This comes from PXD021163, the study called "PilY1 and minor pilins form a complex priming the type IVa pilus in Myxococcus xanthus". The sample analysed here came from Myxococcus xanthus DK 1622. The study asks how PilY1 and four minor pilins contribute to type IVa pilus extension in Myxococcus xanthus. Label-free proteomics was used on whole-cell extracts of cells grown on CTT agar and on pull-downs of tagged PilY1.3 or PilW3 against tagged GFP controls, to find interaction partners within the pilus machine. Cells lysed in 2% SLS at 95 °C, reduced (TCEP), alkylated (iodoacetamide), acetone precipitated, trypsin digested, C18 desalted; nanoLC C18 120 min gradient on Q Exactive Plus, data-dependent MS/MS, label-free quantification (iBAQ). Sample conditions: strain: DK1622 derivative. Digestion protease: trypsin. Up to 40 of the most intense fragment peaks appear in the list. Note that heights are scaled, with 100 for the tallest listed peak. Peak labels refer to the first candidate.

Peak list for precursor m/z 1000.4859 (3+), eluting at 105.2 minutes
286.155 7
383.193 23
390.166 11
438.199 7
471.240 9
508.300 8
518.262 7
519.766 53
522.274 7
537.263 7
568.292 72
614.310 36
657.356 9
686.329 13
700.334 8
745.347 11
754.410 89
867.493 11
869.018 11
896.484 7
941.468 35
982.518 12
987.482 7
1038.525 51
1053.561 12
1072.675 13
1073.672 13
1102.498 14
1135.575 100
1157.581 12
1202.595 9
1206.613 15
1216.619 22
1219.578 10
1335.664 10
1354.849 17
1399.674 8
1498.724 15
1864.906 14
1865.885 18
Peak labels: 390.17 -> PYE internal; 471.24 -> y9++; 518.26 -> KPYE internal; 519.77 -> y10++; 522.27 -> PPPVM internal; 568.29 -> y11++; 614.31 -> y6; 745.35 -> y7; 941.47 -> y9; 1038.53 -> y10; 1135.58 -> y11; 1206.61 -> y12; 1335.66 -> y13
Assignment: MKPYEPTWWQFGLEAPPPVMPPMGGR (fairly high, 90%)
Elemental formula: C141H203N33O34S3
Theoretical neutral mass: 2998.4332 Da
Matched intensity: 51%
Measured neutral mass: 2998.436 Da
Order not shown by the fragments: M1-L13, P18-V19, P21-R26